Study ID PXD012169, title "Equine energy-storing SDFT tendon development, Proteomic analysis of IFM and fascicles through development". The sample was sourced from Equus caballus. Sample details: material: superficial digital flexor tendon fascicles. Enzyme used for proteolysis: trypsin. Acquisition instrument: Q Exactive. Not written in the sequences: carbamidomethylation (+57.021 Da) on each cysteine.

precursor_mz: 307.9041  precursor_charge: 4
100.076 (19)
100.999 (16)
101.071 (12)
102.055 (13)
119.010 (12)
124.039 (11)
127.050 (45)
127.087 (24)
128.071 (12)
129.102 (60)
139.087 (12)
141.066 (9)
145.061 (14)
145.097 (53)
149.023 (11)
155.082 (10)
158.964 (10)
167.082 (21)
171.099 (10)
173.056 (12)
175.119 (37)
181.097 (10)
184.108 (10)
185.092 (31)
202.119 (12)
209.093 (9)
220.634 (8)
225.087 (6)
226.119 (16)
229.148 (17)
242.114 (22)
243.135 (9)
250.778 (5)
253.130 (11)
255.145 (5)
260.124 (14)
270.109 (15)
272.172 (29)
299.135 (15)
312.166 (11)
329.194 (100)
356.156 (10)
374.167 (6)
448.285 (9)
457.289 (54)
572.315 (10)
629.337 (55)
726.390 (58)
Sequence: no peptide assigned
Neutral mass: 1227.587 Da